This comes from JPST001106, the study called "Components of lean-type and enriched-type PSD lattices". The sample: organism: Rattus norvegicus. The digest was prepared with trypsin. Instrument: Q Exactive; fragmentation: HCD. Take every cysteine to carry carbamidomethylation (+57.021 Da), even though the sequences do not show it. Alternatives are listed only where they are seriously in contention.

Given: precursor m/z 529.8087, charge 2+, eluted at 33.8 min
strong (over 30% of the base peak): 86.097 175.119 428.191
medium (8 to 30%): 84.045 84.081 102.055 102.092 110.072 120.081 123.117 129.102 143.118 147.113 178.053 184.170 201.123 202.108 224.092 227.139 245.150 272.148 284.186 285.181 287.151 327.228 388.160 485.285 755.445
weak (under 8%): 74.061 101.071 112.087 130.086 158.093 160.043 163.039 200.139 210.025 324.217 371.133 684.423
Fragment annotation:
mz,ion
84.045,E-H2O immonium
86.097,L/I immonium
102.055,E immonium
112.087,R-NH3 immonium
120.081,F immonium
158.093,y_1-NH3
175.119,y_1
287.151,b_2-NH3
684.423,b_6
755.445,b_7
Candidate: FRGPLLAER
Certainty: probable
Theoretical neutral mass: 1057.6033 Da | Error: -0.4 ppm | Bonds covered: 3 of 8 | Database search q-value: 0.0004 | Order taken from the database: F1-L6